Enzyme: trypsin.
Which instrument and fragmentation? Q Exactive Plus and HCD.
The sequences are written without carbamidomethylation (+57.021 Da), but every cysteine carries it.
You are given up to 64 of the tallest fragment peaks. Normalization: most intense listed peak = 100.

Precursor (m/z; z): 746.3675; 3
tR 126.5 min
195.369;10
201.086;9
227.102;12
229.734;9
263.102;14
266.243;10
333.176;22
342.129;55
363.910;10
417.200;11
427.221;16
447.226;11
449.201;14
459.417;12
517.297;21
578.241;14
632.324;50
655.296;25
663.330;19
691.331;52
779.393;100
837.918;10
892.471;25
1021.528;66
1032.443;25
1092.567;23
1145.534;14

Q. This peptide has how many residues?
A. Number of residues: 20.

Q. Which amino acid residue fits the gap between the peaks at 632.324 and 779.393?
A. Gap 147.069: phenylalanine (F), residue mass 147.068.

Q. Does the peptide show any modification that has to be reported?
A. None.

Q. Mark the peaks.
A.
779.393  y7
1021.528  y9
342.129  internal-PED
691.331  b6
632.324  y6
655.296  internal-PEDIAE
1032.443  b9
892.471  y8
1092.567  y10
333.176  y3
517.297  y5
663.330  a6
1145.534  b10
263.102  internal-FD
449.201  b4
578.241  b5
227.102  internal-PE
447.226  internal-LFDA
201.086  internal-AE

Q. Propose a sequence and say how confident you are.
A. YGLDEIPEDIAELFDAIGEK [99%]

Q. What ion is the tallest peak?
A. At m/z 779.393 the ion is y7, which denotes the last 7 residues (FDAIGEK), charge 1+.

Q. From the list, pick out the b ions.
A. b4, b5, b6, b9 and b10.